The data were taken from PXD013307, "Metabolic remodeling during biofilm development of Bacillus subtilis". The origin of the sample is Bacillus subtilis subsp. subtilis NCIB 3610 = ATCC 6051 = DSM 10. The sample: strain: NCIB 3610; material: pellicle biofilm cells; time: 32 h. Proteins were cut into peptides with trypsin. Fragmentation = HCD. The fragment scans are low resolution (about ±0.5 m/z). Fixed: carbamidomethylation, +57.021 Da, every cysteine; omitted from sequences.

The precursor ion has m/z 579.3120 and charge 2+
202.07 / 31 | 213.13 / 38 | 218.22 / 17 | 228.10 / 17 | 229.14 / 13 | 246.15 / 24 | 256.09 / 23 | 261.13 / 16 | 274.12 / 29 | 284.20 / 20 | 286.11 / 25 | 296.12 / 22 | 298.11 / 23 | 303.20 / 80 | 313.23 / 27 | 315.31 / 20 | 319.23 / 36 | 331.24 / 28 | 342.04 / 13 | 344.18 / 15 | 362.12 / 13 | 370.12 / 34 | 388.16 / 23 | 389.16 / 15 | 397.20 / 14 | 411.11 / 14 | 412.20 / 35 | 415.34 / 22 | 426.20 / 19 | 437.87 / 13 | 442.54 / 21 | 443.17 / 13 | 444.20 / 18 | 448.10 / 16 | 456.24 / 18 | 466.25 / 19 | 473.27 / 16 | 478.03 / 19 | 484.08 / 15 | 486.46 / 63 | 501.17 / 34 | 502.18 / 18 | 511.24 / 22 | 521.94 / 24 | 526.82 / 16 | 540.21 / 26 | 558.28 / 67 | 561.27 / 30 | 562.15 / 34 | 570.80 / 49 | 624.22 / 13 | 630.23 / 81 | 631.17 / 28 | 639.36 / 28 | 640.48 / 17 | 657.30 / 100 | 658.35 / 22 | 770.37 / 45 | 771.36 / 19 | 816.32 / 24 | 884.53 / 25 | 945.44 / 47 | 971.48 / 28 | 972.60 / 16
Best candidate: IVESVPSDGVR, probability 98%
Modifications: none | Elemental formula: C49H84N14O18 | Backbone bonds with an ion: 5 of 10 | Species: Bacillus subtilis | Neutral mass: 1156.609 Da
Fragment annotation: 274.12 y2; 331.24 y3; 630.23 y6; 816.32 y8; 945.44 y9; 473.27 y9++; 213.13 b2; 342.04 b3; 884.53 b9; 411.11 b4-H2O; 631.17 y6 13C